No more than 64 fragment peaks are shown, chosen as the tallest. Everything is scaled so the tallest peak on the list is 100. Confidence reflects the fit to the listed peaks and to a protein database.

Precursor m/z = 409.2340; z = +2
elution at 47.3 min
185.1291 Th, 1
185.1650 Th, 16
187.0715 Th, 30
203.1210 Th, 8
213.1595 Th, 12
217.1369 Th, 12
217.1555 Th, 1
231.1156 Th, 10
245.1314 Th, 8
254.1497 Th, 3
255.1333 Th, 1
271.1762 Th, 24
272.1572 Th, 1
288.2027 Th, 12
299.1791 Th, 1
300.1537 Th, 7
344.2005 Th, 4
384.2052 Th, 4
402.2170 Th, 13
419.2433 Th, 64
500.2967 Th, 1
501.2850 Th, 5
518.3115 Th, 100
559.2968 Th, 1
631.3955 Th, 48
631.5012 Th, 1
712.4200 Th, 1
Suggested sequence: DALVMLR (very strong, 99%)
Modifications: none | Elemental formula: C35H64N10O10S | Calculated monoisotopic mass: 816.4528 Da | Mass error: +0.8 ppm | Share of listed intensity explained: 96% | Bonds covered: 4 of 6 | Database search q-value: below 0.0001 | Organism: Leishmania mexicana | Observed mass: 816.453 Da | Residues whose order the peaks leave open: D1-A2, L6-R7
Fragment assignments:
288.2027: y2
419.2433: y3
518.3115: y4
631.3955: y5
187.0715: b2
300.1537: b3
271.1762: y2-NH3
402.2170: y3-NH3
501.2850: y4-NH3
272.1572: a3
185.1291: int AL
185.1650: int LV-CO
203.1210: int VM-CO
213.1595: int LV
217.1369: int ML-CO
231.1156: int VM
245.1314: int ML
344.2005: int LVM

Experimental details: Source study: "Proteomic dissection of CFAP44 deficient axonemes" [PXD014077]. In terms of species, the sample is from Leishmania mexicana MHOM/GT/2001/U1103. Conditions of this sample: strain: MHOM/GT/2001/U1103 Cas9 T7; material: flagellar skeletons (axonemes) of promastigotes; genotype: parental (Cas9 T7); extract: detergent- and salt-insoluble flagellar skeleton fraction. The digestion used trypsin. Spectra from Q Exactive, fragmentation method HCD.